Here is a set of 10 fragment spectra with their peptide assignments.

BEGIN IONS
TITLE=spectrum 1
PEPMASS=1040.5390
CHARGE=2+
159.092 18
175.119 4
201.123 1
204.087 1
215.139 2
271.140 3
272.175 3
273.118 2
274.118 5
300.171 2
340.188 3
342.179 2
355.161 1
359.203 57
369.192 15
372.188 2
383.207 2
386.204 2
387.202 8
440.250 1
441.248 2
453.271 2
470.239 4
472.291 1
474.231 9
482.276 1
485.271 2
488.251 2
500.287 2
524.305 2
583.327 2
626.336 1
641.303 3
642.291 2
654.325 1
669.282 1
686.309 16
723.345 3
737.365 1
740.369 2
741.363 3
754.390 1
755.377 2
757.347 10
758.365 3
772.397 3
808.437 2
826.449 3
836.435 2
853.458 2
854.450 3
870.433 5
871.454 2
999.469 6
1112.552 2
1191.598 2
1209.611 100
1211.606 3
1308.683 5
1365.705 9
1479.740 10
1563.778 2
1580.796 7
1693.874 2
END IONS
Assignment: ISWLTNGVPIEIAPDDPSR
Confidence in the match: confident, 99%
Competing matches: none close
Species: Homo sapiens
Fragment matches:
- 159.09: imm W
- 175.12: y1
- 201.12: b2
- 215.14: internal-LT
- 271.14: internal-NGV
- 272.18: internal-WL-CO
- 273.12: internal-TNG
- 274.12: internal-SW
- 300.17: internal-WL
- 340.19: internal-PIE
- 342.18: y3-NH3
- 359.20: y3
- 369.19: b3-H2O
- 372.19: internal-TNGV
- 386.20: internal-LTNG
- 387.20: b3
- 453.27: internal-PIEI
- 472.29: a4
- 474.23: y4
- 482.28: b4-H2O
- 488.25: internal-SWLT
- 500.29: b4
- 524.31: internal-PIEIA
- 583.33: b5-H2O
- 669.28: y6-NH3
- 686.31: y6
- 740.37: y14++
- 754.39: b7-H2O
- 755.38: b7-NH3
- 757.35: y7
- 772.40: b7
- 853.46: b8-H2O
- 870.43: y8
- 999.47: y9
- 1112.55: y10
- 1191.60: y11-H2O
- 1209.61: y11
- 1308.68: y12
- 1365.71: y13
- 1479.74: y14
- 1563.78: y15-NH3
- 1580.80: y15
- 1693.87: y16

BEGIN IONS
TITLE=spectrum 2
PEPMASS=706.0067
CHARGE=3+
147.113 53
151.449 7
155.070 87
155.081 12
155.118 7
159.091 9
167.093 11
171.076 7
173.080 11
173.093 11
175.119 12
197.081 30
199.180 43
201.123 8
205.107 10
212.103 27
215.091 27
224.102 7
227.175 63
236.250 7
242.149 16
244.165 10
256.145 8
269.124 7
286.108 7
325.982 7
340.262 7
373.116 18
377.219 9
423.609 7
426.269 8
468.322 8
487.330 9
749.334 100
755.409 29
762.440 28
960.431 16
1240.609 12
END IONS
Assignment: LLIQAEQTSDGPNPC(+57.02)DMVK
Confidence in the match: fairly confident, 90%
Competing matches: none close
Species: Homo sapiens
Fragment matches:
- 147.11: y1
- 199.18: a2
- 227.18: b2
- 269.12: internal-GPN
- 340.26: b3
- 373.12: internal-PC(+57.02)D
- 377.22: y3
- 426.27: internal-LIQA
- 468.32: b4
- 749.33: y6
- 960.43: y8

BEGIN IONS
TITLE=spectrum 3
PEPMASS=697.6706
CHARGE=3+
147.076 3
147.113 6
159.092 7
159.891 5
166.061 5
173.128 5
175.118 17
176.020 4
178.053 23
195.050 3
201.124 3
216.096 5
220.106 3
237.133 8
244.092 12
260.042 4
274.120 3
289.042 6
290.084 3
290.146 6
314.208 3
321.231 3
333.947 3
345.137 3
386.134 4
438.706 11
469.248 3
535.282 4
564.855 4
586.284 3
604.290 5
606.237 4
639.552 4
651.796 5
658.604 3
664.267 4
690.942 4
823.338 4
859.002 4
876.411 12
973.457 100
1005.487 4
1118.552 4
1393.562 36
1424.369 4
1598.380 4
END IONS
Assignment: TKDASTWSQIPPEDTASTR
Confidence in the match: fairly confident, 90%
Competing matches: none close
Species: Homo sapiens
Fragment matches:
- 159.09: imm W
- 175.12: y1
- 216.10: internal-SQ
- 274.12: internal-WS
- 438.71: y8++
- 535.28: y5
- 586.28: b6-H2O
- 604.29: b6
- 876.41: y8
- 973.46: y9
- 1118.55: b10

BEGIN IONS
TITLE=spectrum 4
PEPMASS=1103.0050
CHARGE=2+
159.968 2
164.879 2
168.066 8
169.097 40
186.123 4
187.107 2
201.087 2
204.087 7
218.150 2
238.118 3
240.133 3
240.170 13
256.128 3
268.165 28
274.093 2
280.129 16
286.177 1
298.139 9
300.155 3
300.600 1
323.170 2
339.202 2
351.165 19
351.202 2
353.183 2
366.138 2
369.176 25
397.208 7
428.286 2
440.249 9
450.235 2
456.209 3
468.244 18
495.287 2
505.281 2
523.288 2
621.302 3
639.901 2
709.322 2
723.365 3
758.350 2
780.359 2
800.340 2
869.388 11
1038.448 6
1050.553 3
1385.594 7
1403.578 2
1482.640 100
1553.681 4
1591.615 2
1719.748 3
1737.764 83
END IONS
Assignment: EAPAVPSAPPSYEEATSGEGMK
Confidence in the match: fairly confident, 90%
Competing matches: none close
Species: Homo sapiens
Fragment matches:
- 169.10: internal-AP
- 201.09: b2
- 238.12: internal-PSA-H2O
- 240.13: internal-APA
- 256.13: internal-PSA
- 268.17: internal-PAV
- 280.13: b3-H2O
- 298.14: b3
- 339.20: internal-APAV
- 351.17: b4-H2O
- 353.18: internal-PSAP
- 369.18: b4
- 440.25: a5
- 450.24: b5-H2O
- 468.24: b5
- 523.29: internal-PAVPSA
- 709.32: y7
- 723.37: b8
- 780.36: y8
- 869.39: y17++
- 1038.45: y10
- 1385.59: y13
- 1482.64: y14
- 1553.68: y15
- 1719.75: y17-H2O
- 1737.76: y17

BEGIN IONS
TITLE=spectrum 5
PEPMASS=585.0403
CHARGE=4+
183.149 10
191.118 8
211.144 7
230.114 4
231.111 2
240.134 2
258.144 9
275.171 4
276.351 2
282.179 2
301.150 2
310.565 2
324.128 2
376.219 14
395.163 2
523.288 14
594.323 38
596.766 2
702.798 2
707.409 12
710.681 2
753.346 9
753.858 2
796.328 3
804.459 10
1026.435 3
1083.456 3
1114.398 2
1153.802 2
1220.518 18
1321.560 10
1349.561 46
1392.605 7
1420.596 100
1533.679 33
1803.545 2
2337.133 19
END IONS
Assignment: KGDTFSC(+57.02)MVGHEALPLAFTQK
Confidence in the match: confident, 99%
Competing matches: none close
Species: Homo sapiens
Fragment matches:
- 183.15: internal-LP-CO
- 211.14: internal-LP
- 230.11: internal-TQ
- 258.14: y2-NH3
- 275.17: y2
- 282.18: internal-ALP
- 301.15: b3
- 324.13: internal-GHE
- 376.22: y3
- 395.16: internal-GHEA
- 523.29: y4
- 594.32: y5
- 707.41: y6
- 796.33: b7
- 804.46: y7
- 1026.44: b9
- 1083.46: b10
- 1220.52: b11
- 1321.56: a12
- 1349.56: b12
- 1392.61: a13
- 1420.60: b13
- 1533.68: b14
- 2337.13: precursor

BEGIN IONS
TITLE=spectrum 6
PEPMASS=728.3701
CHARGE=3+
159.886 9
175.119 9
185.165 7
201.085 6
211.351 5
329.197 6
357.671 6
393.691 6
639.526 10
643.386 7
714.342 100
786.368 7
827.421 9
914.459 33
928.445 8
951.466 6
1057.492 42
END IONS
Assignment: SRGGLGEEAAEVLSIPEDTPR
Confidence in the match: fairly confident, 90%
Competing matches: none close
Species: Homo sapiens
Fragment matches:
- 175.12: y1
- 357.67: y6++
- 393.69: b8++
- 714.34: y6
- 786.37: b8
- 827.42: y7
- 914.46: y8
- 928.45: b10
- 1057.49: b11

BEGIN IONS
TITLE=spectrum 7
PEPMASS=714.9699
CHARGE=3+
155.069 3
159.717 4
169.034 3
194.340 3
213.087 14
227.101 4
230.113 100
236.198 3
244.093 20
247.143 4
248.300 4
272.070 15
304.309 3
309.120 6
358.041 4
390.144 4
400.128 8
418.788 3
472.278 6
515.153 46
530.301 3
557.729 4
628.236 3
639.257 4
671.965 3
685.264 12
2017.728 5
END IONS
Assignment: (-17.03)-QC(+57.02)QDLGAFTESMVVFGC(+57.02)PN
Confidence in the match: fairly confident, 90%
Competing matches: none close
Species: Homo sapiens
Fragment matches:
- 213.09: y2-NH3
- 230.11: y2
- 244.09: internal-QD
- 247.14: internal-VF
- 272.07: b2
- 390.14: y3
- 400.13: b3
- 515.15: b4
- 628.24: b5
- 685.26: b6

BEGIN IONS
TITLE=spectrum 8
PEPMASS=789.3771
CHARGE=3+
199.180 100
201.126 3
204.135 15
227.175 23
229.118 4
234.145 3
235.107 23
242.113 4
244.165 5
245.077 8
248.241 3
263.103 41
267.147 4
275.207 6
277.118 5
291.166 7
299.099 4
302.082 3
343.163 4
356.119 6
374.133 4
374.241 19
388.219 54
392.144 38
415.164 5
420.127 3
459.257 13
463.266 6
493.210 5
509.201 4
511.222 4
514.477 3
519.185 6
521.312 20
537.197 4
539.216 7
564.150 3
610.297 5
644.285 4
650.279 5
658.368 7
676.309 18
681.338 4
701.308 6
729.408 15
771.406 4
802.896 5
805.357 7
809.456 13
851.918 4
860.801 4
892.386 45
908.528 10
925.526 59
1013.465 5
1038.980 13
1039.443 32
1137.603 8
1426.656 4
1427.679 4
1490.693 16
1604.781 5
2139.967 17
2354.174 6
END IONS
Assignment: IIDGGSGYLC(+57.02)EM(+15.99)EPVAHFGLGK
Confidence in the match: fairly confident, 90%
Competing matches: none close
Species: Homo sapiens
Fragment matches:
- 199.18: a2
- 204.14: y2
- 227.18: b2
- 343.16: internal-IDGG
- 374.24: y4
- 463.27: y9++
- 521.31: y5
- 658.37: y6
- 729.41: y7
- 925.53: y9
- 1137.60: y11-CH4SO
- 1490.69: y13
- 2139.97: y20

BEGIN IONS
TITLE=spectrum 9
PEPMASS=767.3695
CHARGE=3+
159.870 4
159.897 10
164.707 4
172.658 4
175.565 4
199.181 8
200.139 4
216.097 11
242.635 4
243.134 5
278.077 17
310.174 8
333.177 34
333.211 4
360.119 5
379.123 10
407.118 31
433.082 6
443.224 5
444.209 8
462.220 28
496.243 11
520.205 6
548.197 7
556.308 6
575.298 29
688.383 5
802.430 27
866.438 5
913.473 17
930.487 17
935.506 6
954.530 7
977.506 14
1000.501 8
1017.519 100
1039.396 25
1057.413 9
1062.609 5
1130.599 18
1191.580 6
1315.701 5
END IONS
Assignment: AGFSEDDYTALISQNILEGEK
Confidence in the match: fairly confident, 90%
Competing matches: none close
Species: Homo sapiens
Fragment matches:
- 216.10: internal-SQ
- 243.13: internal-LE
- 333.18: y3
- 443.22: internal-ISQN
- 444.21: y4-H2O
- 462.22: y4
- 575.30: y5
- 688.38: y6
- 802.43: y7
- 913.47: y8-NH3
- 930.49: y8
- 1000.50: y9-NH3
- 1017.52: y9
- 1039.40: b10-H2O
- 1057.41: b10
- 1130.60: y10

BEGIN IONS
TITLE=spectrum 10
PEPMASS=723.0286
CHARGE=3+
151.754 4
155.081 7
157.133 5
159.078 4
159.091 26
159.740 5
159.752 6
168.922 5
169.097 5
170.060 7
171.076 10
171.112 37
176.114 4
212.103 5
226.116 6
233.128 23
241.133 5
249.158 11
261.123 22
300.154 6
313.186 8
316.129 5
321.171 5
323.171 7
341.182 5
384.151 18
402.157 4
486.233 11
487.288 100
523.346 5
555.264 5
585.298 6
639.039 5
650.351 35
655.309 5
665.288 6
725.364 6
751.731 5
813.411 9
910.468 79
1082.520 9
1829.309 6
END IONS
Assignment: GLEWVSAIGTAGDPYYPGSVK
Confidence in the match: fairly confident, 90%
Competing matches: none close
Species: Homo sapiens
Fragment matches:
- 155.08: internal-PG
- 159.08: internal-SA
- 159.09: imm W
- 171.11: b2
- 233.13: internal-PY-CO
- 261.12: internal-PY
- 300.15: b3
- 316.13: internal-EW
- 341.18: internal-PGSV
- 486.23: b4
- 487.29: y5
- 585.30: b5
- 650.35: y6
- 665.29: internal-PYYPGS
- 725.36: b7-H2O
- 813.41: y7
- 910.47: y8
- 1082.52: y10

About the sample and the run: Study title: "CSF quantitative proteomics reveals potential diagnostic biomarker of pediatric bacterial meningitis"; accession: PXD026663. The analysed material came from Homo sapiens. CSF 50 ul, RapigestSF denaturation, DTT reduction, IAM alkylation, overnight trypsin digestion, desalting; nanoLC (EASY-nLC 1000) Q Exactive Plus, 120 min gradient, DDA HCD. Cleavage enzyme: trypsin. Note that fragments of known charge are reported as if singly charged.